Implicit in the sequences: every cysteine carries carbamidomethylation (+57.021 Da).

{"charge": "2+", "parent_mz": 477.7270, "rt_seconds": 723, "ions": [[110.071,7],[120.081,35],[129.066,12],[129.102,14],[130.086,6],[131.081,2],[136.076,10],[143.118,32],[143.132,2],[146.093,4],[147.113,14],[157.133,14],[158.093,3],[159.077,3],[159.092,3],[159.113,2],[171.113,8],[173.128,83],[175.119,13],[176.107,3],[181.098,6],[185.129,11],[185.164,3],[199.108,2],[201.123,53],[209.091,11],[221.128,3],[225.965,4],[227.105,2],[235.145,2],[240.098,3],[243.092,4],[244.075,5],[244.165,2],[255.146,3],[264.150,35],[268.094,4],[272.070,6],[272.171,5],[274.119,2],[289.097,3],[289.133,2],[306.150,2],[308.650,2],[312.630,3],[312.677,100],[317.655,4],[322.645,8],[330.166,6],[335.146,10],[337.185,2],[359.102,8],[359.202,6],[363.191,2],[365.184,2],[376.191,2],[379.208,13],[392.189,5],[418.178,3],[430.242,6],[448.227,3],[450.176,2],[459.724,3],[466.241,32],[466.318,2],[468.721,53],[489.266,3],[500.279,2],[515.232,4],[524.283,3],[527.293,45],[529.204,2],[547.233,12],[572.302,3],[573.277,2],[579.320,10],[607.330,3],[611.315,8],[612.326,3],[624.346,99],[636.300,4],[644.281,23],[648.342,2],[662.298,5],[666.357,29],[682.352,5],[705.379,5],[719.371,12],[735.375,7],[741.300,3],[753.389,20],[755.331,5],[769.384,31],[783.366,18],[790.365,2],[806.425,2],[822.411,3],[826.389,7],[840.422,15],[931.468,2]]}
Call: QCSLSGFR
Reliability: 0.99
Mods: only the fixed ones
Matched intensity: 19%
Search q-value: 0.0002
Stretches of unproven order: G6-F7
Peak annotations:
* 120.081 = immonium F
* 158.093 = y1-NH3
* 175.119 = y1
* 272.070 = b2-NH3
* 289.097 = b2
* 359.102 = b3-NH3
* 379.208 = y3
* 448.227 = y4-H2O
* 466.241 = y4
* 468.721 = prec-H2O++
* 579.320 = y5
* 648.342 = y6-H2O
* 666.357 = y6
* 826.389 = y7
Likely co-fragmented peptide: CKEPFQPPDCR/3 at m/z 478.55, with b2 289.133, b3 418.178, y3 450.176, b4 515.232, y4 547.233, y5 644.281, b5 662.298

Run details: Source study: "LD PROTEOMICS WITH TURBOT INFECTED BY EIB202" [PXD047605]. The sample comes from Scophthalmus maximus. Experimental condition: material: liver lipid droplets; time: 48 hours post-injection; treatment: PBS injection (control). Digestion: trypsin. Fragmentation: HCD; instrument: Q Exactive HF.